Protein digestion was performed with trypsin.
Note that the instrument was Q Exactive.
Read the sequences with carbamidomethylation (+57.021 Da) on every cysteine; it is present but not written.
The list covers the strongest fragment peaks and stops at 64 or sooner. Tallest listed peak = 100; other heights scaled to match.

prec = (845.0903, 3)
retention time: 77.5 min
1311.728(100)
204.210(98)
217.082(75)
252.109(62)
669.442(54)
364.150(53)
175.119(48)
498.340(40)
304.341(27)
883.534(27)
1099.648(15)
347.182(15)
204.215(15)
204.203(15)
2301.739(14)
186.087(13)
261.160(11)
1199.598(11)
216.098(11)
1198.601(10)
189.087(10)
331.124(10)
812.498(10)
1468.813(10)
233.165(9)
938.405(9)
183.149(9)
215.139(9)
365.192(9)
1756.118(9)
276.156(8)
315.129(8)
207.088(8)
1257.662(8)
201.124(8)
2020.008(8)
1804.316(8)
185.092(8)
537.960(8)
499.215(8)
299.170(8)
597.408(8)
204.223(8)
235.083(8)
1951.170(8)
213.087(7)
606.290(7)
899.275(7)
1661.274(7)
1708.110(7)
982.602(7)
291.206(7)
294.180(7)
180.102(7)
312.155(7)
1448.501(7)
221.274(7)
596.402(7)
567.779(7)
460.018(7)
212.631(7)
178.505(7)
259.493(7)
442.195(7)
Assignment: HNLWNRPGWDDCVANTVPLIR
Confidence in the match: 0.99
Theoretical neutral mass: 2532.2444 Da
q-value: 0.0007
Precursor neutral mass: 2532.249 Da
Peak annotations: y1 175.119, b2-NH3 235.083, b2 252.109, b3-H2O 347.182, b3 365.192, y4 498.340, y5 597.408, y7 812.498, y8 883.534, y9 982.602, y20(2+) 1198.601, y11 1257.662